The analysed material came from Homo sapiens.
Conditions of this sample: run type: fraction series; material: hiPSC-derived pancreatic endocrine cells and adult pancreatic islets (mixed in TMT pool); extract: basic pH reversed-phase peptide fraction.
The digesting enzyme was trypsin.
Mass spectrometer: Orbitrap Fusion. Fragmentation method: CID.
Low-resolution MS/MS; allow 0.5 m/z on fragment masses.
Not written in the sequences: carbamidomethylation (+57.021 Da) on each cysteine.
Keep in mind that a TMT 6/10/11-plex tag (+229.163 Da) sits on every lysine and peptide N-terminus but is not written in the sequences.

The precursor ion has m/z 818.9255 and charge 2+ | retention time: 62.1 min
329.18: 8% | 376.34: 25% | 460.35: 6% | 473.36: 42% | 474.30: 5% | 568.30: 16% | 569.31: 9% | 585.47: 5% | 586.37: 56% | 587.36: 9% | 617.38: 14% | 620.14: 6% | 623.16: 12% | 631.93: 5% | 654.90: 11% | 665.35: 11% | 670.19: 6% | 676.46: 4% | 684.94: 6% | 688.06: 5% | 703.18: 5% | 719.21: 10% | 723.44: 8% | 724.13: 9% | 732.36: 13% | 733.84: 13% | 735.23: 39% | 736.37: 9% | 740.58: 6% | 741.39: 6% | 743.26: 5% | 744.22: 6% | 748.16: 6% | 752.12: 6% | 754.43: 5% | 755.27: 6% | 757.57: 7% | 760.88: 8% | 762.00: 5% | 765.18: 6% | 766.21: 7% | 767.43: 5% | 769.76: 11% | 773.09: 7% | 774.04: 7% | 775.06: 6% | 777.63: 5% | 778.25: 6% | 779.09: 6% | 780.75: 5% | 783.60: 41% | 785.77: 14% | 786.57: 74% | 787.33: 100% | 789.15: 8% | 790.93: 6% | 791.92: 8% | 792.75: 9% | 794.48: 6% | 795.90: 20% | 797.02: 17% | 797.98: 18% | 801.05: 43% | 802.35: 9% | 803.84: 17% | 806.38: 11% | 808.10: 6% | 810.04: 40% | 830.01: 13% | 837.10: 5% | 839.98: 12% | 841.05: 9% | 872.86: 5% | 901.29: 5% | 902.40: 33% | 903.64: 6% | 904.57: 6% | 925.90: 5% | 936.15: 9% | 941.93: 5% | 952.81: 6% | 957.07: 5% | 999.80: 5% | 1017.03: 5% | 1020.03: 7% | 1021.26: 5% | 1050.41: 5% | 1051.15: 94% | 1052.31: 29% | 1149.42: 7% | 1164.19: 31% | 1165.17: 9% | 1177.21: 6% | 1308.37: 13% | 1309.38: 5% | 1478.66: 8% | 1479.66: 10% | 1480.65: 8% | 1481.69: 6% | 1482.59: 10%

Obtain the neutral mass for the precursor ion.
1635.836 Da, where the mass equals 2 times (m/z − 1.00728).

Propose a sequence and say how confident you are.
- VMCDSNDLPK, 99%

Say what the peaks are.
329.18: b1
376.34: y1
460.35: b2
473.36: y2
474.30: y2+i
568.30: y3-H2O
586.37: y3
587.36: y3+i
620.14: b3
654.90: y9^2
735.23: b4
736.37: b4+i
810.04: precursor-H2O^2
902.40: y6
936.15: b6
1051.15: b7
1052.31: b7+i
1164.19: b8
1165.17: b8+i
1308.37: y9
1309.38: y9+i

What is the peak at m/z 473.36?
The signal at m/z 473.36 corresponds to y2, namely the last 2 residues (PK), charge 1+.

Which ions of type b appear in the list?
b1, b2, b3, b4, b6, b7 and b8.

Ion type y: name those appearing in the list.
y1, y2, y3, y6 and y9.

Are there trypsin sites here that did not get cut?
Count: 0.